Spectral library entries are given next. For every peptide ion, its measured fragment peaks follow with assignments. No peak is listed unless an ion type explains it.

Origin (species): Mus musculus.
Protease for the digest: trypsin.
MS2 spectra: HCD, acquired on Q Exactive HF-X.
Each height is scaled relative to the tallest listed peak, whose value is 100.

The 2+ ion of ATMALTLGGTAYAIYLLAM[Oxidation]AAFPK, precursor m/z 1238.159
	[244.166, 67] <y2>
	[286.123, 24] <b3-H2O>
	[286.174, 28] <internal-ALT>
	[375.170, 65] <b4>
	[391.234, 47] <y3>
	[488.256, 29] <b5>
	[533.315, 27] <y5>
	[571.292, 100] <b6-H2O>
	[684.371, 45] <b7-H2O>
	[751.379, 52] <y7>
	[977.541, 32] <y9>
	[1140.607, 34] <y10>
	[1253.704, 34] <y11>
	[1324.717, 49] <y12>
	[1487.814, 34] <y13>
	[1773.934, 52] <y17>
Confidence: very strong